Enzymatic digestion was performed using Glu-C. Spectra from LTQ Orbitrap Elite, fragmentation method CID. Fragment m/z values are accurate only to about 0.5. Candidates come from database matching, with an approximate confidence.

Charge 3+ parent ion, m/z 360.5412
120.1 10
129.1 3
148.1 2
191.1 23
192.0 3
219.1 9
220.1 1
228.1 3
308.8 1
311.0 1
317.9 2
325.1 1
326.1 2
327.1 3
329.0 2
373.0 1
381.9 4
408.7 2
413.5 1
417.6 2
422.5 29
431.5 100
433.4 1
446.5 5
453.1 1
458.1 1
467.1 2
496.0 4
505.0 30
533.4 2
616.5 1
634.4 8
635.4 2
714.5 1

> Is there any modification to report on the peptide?
None to report.

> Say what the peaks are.
634.4 y6
381.9 y7^2 +K
431.5 y8^2 +V
505.0 y9^2 +F
219.1 b2 +AF
446.5 b4 +VK
422.5 y8-H2O^2
496.0 y9-H2O^2
191.1 a2
120.1 immonium F
635.4 y6 isotope

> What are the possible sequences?
AFVKTGKSLE
ID confidence: very high

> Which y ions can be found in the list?
y6, y7, y8 and y9.

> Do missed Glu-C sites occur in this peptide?
No site was missed.